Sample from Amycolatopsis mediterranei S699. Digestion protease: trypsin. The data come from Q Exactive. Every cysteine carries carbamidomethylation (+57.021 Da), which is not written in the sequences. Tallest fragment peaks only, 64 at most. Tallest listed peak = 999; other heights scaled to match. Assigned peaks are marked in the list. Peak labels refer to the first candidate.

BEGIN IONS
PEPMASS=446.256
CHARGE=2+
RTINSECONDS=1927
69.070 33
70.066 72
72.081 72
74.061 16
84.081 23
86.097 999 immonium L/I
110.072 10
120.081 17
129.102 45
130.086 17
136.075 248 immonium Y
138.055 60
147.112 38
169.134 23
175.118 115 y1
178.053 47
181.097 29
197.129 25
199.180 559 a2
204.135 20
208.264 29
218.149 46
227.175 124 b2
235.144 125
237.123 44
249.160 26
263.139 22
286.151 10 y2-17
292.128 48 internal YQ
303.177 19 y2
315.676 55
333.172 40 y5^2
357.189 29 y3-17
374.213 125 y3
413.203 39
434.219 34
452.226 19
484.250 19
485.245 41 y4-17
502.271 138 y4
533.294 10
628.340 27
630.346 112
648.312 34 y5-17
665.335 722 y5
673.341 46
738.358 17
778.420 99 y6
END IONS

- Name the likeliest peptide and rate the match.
  1) IIYQAQR	0.99